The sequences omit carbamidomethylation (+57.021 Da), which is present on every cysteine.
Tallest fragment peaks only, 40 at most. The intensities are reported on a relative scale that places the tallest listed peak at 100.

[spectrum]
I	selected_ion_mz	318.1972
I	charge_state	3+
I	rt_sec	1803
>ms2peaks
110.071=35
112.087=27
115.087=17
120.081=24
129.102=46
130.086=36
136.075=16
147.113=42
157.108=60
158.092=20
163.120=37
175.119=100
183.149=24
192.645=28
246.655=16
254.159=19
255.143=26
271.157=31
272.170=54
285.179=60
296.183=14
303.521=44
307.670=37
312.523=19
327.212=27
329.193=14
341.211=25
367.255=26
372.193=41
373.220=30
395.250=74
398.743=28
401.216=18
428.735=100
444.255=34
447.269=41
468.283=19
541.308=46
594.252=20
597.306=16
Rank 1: RRVPATPR (confident)
Calculated mass: 951.5726 Da
Share of listed intensity explained: 45%
Backbone bonds with an ion: 7 of 7
Source protein: Translocating chain-associated membrane protein 2 (TRAM2, Q15035)
Taxon: Homo sapiens
Measured neutral mass: 951.570 Da
Order taken from the database: none
Fragment matches:
R-NH3 immonium: 112.087
b2++: 157.108
y1-NH3: 158.092
y1: 175.119
b4-NH3++: 246.655
y2-H2O: 254.159
y2-NH3: 255.143
y5++: 271.157
y2: 272.170
b2-NH3: 296.183
precursor-NH3+++: 312.523
b6++: 341.211
y3: 373.220
b3-NH3: 395.250
y7++: 398.743
y4: 444.255
y5: 541.308

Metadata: Biological source: Homo sapiens. Sample details: material: cell line; strain: TYKNUCP. Digested with trypsin. Fragmentation mode: HCD.